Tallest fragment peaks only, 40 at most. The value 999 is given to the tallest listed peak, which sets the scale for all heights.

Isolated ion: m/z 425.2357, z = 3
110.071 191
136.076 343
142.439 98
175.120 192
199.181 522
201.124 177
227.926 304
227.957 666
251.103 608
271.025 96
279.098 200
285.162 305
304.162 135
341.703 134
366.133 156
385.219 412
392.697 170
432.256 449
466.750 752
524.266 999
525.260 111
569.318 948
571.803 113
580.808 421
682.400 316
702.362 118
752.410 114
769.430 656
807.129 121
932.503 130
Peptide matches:
#1 LLDYSLHKER	99%
Modified residues: none
Precursor mass error: +2.1 ppm
Matched intensity: 83%
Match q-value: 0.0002
Precursor neutral mass: 1272.685 Da
Stretches of unproven order: none
Matched peaks: 110.071 (imm H) | 136.076 (imm Y) | 175.120 (y1+) | 199.181 (a2+) | 201.124 (internal-SL) | 251.103 (internal-YS) | 279.098 (internal-DY) | 285.162 (y4++) | 304.162 (y2+) | 341.703 (y5++) | 366.133 (internal-DYS) | 385.219 (y6++) | 432.256 (y3+) | 466.750 (y7++) | 524.266 (y8++) | 569.318 (y4+) | 571.803 (y9-H2O++) | 580.808 (y9++) | 682.400 (y5+) | 752.410 (y6-NH3+) | 769.430 (y6+) | 932.503 (y7+)

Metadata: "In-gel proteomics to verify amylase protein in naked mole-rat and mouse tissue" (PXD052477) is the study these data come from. Species listed for the study: Mus musculus and Heterocephalus glaber. The sample: extract: in-gel tryptic digest. Protease used: trypsin. Instrument: Orbitrap Exploris 480 (fragmentation by HCD).